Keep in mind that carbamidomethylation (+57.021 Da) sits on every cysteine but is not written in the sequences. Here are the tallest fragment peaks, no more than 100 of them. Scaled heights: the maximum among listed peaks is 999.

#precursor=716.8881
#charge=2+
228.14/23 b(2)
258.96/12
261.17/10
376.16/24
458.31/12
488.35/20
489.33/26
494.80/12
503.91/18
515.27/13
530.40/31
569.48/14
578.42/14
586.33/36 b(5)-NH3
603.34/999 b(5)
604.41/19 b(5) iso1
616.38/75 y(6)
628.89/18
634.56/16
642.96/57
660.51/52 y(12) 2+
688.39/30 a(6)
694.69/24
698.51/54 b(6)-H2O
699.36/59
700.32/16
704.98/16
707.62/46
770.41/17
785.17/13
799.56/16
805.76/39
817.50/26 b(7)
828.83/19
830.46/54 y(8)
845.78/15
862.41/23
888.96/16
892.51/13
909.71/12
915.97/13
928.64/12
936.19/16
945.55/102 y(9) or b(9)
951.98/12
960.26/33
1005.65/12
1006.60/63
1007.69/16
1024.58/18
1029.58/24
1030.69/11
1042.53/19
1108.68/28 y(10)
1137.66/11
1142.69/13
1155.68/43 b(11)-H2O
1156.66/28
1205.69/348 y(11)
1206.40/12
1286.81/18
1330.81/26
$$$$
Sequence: INPYDITGAEVLK
P(correct): 99%
Alternative assignments: nothing close
Modifications: none; Elemental formula: C65H105N15O21; Explained intensity: 65%; Source protein: Rqc2 homolog RqcH (rqcH, A0A0H3K7Q0); Protein positions: 169-181; Species: Staphylococcus aureus; Order not shown by the fragments: Y4-D5, I6-T7, G8-K13

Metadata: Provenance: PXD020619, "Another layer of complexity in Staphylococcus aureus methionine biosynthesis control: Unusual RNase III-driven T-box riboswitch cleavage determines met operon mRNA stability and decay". organism=Staphylococcus aureus subsp. aureus str. Newman. The sample: strain: Newman; material: cells; medium: chemically defined medium without methionine; treatment: methionine addition after methionine deprivation; dose: 10 mM methionine. Protease for the digest: trypsin. The fragment scans are low resolution (about ±0.5 m/z).